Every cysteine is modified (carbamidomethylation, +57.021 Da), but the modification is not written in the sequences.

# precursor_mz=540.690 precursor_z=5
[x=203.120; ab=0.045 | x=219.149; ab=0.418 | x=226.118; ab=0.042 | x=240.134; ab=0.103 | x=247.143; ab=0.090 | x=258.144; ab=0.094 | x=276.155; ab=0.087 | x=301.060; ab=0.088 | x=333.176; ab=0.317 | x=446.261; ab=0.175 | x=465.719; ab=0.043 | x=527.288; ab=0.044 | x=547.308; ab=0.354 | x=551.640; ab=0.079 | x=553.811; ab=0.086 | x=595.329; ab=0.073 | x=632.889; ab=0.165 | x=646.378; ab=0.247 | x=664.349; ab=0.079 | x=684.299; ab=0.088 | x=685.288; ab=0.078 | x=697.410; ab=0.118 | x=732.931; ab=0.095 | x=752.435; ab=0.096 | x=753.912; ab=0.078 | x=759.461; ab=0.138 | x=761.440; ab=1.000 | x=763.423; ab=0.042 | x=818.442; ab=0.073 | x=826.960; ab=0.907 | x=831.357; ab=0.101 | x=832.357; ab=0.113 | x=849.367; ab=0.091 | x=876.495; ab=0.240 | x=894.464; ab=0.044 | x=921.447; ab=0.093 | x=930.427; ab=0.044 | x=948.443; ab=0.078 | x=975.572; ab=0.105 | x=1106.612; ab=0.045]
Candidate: VFDKEGNGTVMGAEIRHVLVTLGEK
Est. probability: 0.99
PTMs: none | Formula: C118H195N33O37S | Bonds covered: 14 of 24 | Source protein: Myosin light polypeptide 6 (MYL6, P60660) | Species: Homo sapiens
Peak assignments: 219.15 a2, 247.14 b2, 258.14 y2-H2O, 276.16 y2, 333.18 y3, 446.26 y4, 465.72 b9-H2O^2+, 547.31 y5, 551.64 y15^3+, 632.89 y11^2+, 646.38 y6, 697.41 y12^2+, 732.93 y13^2+, 752.44 y14-H2O^2+, 759.46 y7, 761.44 y14^2+, 826.96 y15^2+, 876.50 y16^2+, 921.45 b17^2+, 930.43 b9-H2O, 948.44 b9

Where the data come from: The analysed material came from Homo sapiens. Sample details: clinical group: rheumatoid arthritis; material: CD14+ monocytes; method: LC-MS/MS Q Exactive. The digestion used trypsin. Fragmentation | HCD.